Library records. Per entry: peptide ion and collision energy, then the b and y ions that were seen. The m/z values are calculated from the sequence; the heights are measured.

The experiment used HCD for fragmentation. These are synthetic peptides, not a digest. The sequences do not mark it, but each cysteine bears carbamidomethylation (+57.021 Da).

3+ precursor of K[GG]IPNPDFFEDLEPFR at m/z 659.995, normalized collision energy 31
175.12 12 y1
210.12 5 y3²⁺
322.19 3 y2
332.69 2 b5²⁺
356.23 56 b2
390.21 16 b6²⁺
419.24 100 y3
453.28 2 b3
463.74 10 b7²⁺
526.76 5 y8²⁺
537.27 3 b8²⁺
548.28 58 y4
567.32 37 b4
600.29 1 y9²⁺
601.80 2 b9²⁺
659.31 5 b10²⁺
661.37 46 y5
706.33 15 y11²⁺
763.35 3 y12²⁺
776.39 93 y6
779.40 46 b6
811.88 9 y13²⁺
905.44 94 y7
926.47 48 b7
1052.50 45 y8
1073.54 8 b8
1199.57 19 y9
1202.58 2 b9
1314.60 3 y10
1317.61 5 b10
1411.65 5 y11

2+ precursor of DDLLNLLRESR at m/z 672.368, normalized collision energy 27
175.12 7 y1
231.06 2 b2
262.15 48 y2
344.15 9 b3
391.19 3 y3
457.23 3 b4
500.80 2 y8²⁺
557.34 100 y9²⁺
571.27 1 b5
614.85 56 y10²⁺
684.36 2 b6
953.54 2 b8
1082.58 25 b9
1169.62 3 b10

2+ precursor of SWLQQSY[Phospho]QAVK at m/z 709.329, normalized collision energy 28
147.11 14 y1
246.18 5 y2
274.12 100 b2
317.22 5 y3
387.20 19 b3
445.28 5 y4
515.26 6 b4
516.23 9 y8²⁺
572.77 18 y9²⁺
643.32 4 b5
665.81 2 y10²⁺
688.31 11 y5
775.34 46 y6
903.40 21 y7
1031.46 12 y8
1101.44 1 b8
1144.54 45 y9
1172.48 1 b9

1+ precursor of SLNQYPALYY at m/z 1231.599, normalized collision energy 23
443.22 5 b4
458.23 1 y3
606.29 24 b5
626.32 100 y5
703.34 2 b6
774.38 8 b7
789.38 14 y6
887.46 38 b8
917.44 3 y7
1031.48 3 y8
1050.53 34 b9

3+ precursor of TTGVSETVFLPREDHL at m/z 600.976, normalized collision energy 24
132.10 1 y1
203.10 46 b2
260.12 12 b3
269.16 4 y2
359.19 10 b4
383.70 1 y6²⁺
384.19 3 y3
440.24 2 y7²⁺
446.22 1 b5
513.77 5 y8²⁺
563.31 5 y9²⁺
613.83 13 y10²⁺
669.33 2 y5
678.35 11 y11²⁺
721.87 79 y12²⁺
766.38 16 y6
771.40 10 y13²⁺
799.91 100 y14²⁺
850.44 5 y15²⁺
879.47 5 y7
1026.54 9 y8
1125.61 2 y9
1226.65 1 y10

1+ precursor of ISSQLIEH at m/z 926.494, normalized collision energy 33
156.08 64 y1
201.12 14 b2
285.12 52 y2
398.20 77 y3
416.21 100 b4
511.29 37 y4
529.30 72 b5
726.38 9 y6

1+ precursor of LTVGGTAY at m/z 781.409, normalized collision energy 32
182.08 54 y1
215.14 100 b2
253.12 97 y2
354.17 16 y3
371.23 24 b4
428.25 14 b5
468.21 17 y5
529.30 29 b6
567.28 32 y6
600.34 22 b7

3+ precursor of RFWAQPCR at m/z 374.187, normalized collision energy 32
168.08 6 y2²⁺
175.12 28 y1
216.60 12 y3²⁺
304.18 17 b2
335.15 15 y2
432.20 100 y3
490.26 25 b3
560.26 4 y4
561.29 43 b4
689.35 3 b5

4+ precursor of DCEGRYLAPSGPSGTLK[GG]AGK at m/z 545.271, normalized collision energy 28
147.11 4 y1
204.13 9 y2
259.16 2 y4²⁺
275.17 21 y3
276.06 14 b2
309.62 1 b5²⁺
315.70 5 y5²⁺
366.22 3 y6²⁺
391.15 9 b6²⁺
394.73 3 y7²⁺
405.11 2 b3
405.22 14 y12³⁺
447.69 15 b7²⁺
483.21 22 b8²⁺
486.78 20 y9²⁺
515.29 14 y10²⁺
517.31 34 y4
531.74 2 b9²⁺
558.80 8 y11²⁺
575.25 1 b10²⁺
591.99 3 y17³⁺
603.76 7 b11²⁺
607.33 100 y12²⁺
618.23 6 b5
630.39 18 y5
635.01 7 y18³⁺
642.85 19 y13²⁺
688.35 2 y19³⁺
724.32 1 b14²⁺
731.44 7 y6
774.84 2 b15²⁺
781.29 18 b6
788.46 15 y7
875.49 13 y8
894.38 18 b7
965.41 47 b8
972.55 6 y9
1029.57 5 y10
1116.60 6 y11
1149.50 1 b10
1206.52 2 b11

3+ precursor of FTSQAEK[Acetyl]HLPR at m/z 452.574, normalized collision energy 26
175.12 2 y1
249.12 15 b2
261.66 2 y4²⁺
272.17 22 y2
346.71 5 y5²⁺
385.26 9 y3
411.24 3 y6²⁺
446.75 21 y7²⁺
510.78 8 y8²⁺
522.31 11 y4
554.30 100 y9²⁺
604.82 54 y10²⁺
692.42 7 y5
821.46 8 y6
892.50 17 y7

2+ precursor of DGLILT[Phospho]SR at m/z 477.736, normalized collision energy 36
173.06 38 b2
175.12 48 y1
262.15 67 y2
286.14 100 b3
335.17 3 y5²⁺
399.22 3 b4
443.16 7 y3
556.25 15 y4
669.33 25 y5

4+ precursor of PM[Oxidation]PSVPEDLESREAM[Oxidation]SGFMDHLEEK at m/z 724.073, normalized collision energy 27
147.11 3 y1
245.10 86 b2
276.16 8 y2
405.20 3 y3
451.21 5 y7²⁺
524.74 3 y8²⁺
528.25 14 b5
655.34 11 y5
675.64 11 y17³⁺
770.37 8 y6
789.35 35 y20³⁺
792.67 3 b21³⁺
822.37 5 y21³⁺
851.38 8 b15²⁺
869.37 8 b8
873.38 16 b23³⁺
883.73 100 y23³⁺
891.89 8 y15²⁺
901.41 11 y7
916.39 5 b24³⁺
923.40 5 b17²⁺
956.41 8 y16²⁺
1012.96 5 y17²⁺
1048.48 11 y8
1070.47 5 y18²⁺
1183.52 59 y20²⁺
1192.53 5 y10
1276.57 5 y22²⁺

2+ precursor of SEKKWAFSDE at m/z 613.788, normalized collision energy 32
148.06 96 y1
217.08 51 b2
263.09 100 y2
345.18 13 b3
350.12 54 y3
439.23 15 b7²⁺
473.27 19 b4
482.75 15 b8²⁺
497.19 21 y4
505.75 24 y8²⁺
540.26 75 b9²⁺
568.22 9 y5
570.27 10 y9²⁺
659.35 37 b5
730.39 52 b6
754.30 10 y6
877.46 54 b7
882.40 34 y7
964.49 20 b8
1010.49 50 y8
1079.52 10 b9

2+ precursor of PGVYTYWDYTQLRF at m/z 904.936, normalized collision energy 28
155.08 58 b2
166.09 2 y1
254.15 100 b3
322.19 14 y2
417.21 47 b4
435.27 9 y3
518.26 26 b5
563.33 12 y4
646.31 2 y9²⁺
664.38 20 y5
681.32 22 b6
778.36 2 y11²⁺
822.40 18 b13²⁺
827.44 43 y6
867.40 8 b7
942.47 53 y7
982.43 15 b8
1128.55 94 y8
1145.49 3 b9
1246.54 2 b10
1291.61 66 y9
1392.66 60 y10
1487.68 2 b12
1555.72 38 y11
1654.79 4 y12
1711.81 6 y13